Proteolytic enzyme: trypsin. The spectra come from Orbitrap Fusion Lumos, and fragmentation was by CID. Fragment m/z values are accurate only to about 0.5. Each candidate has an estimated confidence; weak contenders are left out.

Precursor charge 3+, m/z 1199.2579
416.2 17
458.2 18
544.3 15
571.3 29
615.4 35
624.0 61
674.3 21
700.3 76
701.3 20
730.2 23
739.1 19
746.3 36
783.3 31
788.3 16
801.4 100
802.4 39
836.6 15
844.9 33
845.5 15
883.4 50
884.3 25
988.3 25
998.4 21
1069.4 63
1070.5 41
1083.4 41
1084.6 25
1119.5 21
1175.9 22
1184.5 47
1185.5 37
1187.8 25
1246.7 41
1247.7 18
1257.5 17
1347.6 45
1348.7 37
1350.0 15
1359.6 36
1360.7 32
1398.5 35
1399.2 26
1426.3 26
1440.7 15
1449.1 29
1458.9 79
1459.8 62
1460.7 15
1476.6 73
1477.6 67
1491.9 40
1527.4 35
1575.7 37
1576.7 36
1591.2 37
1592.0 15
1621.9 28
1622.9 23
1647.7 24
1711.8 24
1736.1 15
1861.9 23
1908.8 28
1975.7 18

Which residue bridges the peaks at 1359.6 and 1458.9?
The difference is 99.3, which corresponds to valine (V), residue mass 99.1.

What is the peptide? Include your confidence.
[TMT6plex]-DLLETPGQYLVYNGDLVEYDADHMAQLQR
Confidence in the match: 0.99

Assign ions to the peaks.
416.2	y3
544.3	y4
615.4	y5
746.3	y6
883.4	y7
998.4	y8
1069.4	y9
1184.5	y10
1347.6	y11
674.3	y11++
1476.6	y12
739.1	y12++
1575.7	y13
788.3	y13++
844.9	y14++
988.3	y17++
1175.9	y20++
1257.5	y21++
1350.0	y23++
1398.5	y24++
1449.1	y25++
458.2	b2
571.3	b3
700.3	b4
801.4	b5
1083.4	b8
1246.7	b9
1359.6	b10
1458.9	b11
1621.9	b12
1591.2	b26++
1647.7	b27++
1440.7	b11-H2O
701.3	b4 iso1
802.4	b5 iso1
884.3	y7 iso1
1070.5	y9 iso1
1084.6	b8 iso1
1185.5	y10 iso1
1247.7	b9 iso1
1348.7	y11 iso1
1360.7	b10 iso1
1459.8	b11 iso1
1477.6	y12 iso1
1576.7	y13 iso1
1622.9	b12 iso1